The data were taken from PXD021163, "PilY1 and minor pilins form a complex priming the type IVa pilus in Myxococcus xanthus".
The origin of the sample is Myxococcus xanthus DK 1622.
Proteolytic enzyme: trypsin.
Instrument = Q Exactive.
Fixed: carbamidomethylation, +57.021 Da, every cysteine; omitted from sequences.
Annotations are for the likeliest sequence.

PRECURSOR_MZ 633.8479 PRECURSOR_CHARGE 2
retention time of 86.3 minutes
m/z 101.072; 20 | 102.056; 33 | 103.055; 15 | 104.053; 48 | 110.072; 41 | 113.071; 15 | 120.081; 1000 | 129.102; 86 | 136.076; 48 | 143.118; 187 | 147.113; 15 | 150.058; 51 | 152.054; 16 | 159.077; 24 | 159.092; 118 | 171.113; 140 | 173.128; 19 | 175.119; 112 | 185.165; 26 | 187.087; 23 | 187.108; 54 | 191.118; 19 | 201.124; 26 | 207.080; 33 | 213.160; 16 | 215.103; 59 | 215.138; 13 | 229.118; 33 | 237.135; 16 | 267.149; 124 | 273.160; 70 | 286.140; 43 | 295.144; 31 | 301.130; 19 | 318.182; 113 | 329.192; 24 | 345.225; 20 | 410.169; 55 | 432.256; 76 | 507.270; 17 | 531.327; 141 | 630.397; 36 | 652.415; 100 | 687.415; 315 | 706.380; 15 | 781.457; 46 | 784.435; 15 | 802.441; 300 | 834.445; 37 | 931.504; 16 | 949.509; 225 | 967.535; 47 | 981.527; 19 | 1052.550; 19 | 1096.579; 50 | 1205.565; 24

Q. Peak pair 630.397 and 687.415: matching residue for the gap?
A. Difference 57.018, in line with glycine (G) (residue mass 57.021).

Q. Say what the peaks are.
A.
175.119 → y1
345.225 → y3
432.256 → y4
531.327 → y5
630.397 → y6
687.415 → y7
802.441 → y8
949.509 → y9
1096.579 → y10
171.113 → b2
318.182 → b3
784.435 → y8-H2O
931.504 → y9-H2O
143.118 → a2
159.077 → internal-SA
187.108 → internal-VS
267.149 → internal-FF-CO
295.144 → internal-FF
410.169 → internal-FFN[Deamidated]
120.081 → imm F

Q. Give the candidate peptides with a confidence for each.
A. GLFFN[Deamidated]GVVSAVR [high, 99%]

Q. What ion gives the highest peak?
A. The identity of the m/z 120.081 peak is imm F: the immonium ion of phenylalanine.

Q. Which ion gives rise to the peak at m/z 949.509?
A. m/z 949.509 is y9: the last 9 residues (FNGVVSAVR), charge 1+.

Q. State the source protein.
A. TIGR02265 family protein (MXAN_7352, Q1CVW3), residues 27 to 38.